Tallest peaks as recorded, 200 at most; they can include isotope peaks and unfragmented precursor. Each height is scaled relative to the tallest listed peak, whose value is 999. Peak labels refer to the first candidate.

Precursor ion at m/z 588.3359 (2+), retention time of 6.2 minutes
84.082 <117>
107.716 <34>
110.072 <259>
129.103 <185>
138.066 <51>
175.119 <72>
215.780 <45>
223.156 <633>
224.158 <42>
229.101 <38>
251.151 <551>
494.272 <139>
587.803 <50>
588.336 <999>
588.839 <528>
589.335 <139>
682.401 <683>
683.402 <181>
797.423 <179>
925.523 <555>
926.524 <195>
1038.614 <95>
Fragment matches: immonium K-NH3 = 84.082 | immonium H = 110.072 | y1 = 175.119 | a2 = 223.156 | a2 iso1 = 224.158 | b2 = 251.151 | b4 = 494.272 | prec++ = 588.336 | prec++ iso1 = 588.839 | y6 = 682.401 | y6 iso1 = 683.402 | y7 = 797.423 | y8 = 925.523 | y8 iso1 = 926.524 | y9 = 1038.614
Peptide matches: {"HIKDPNAPKR": 0.99}
Mods: none
Calculated monoisotopic mass: 1174.6571 Da
Mass error: +0.1 ppm
Matched intensity: 91%
Backbone bonds with an ion: 5 of 9
Observed mass: 1174.657 Da
Order not shown by the fragments: P5-K9

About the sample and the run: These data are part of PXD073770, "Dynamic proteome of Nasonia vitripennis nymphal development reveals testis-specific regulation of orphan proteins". organism=Nasonia vitripennis. Digestion of the proteins employed trypsin. The instrument in this experiment was Q Exactive HF.